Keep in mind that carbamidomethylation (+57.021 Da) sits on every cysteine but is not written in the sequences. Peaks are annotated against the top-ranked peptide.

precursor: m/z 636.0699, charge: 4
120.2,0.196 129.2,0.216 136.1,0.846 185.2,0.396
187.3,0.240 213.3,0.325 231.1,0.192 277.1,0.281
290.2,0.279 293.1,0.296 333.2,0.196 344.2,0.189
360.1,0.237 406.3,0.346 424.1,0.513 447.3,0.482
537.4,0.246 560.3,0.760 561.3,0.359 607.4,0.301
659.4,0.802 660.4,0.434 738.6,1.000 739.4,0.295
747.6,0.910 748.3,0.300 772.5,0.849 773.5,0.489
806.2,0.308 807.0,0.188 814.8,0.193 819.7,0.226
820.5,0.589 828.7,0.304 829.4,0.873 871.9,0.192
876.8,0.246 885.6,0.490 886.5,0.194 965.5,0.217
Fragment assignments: {"129.2": "y1-H2O", "136.1": "immonium Y", "290.2": "b2-H2O", "333.2": "y3", "447.3": "y4", "560.3": "y5", "561.3": "y5 isotope", "659.4": "y6", "660.4": "y6 isotope", "747.6": "b13++", "772.5": "y7", "773.5": "y7 isotope"}
Proposed peptides:
* (ac)-HKAEYTPHVDTGDYIIVLNADK | 25%
Neutral mass: 2540.250 Da

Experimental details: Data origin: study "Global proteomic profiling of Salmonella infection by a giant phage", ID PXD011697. The digestion used trypsin. The instrument was Orbitrap Fusion Lumos. MS2 resolution: low (0.5 m/z tolerance).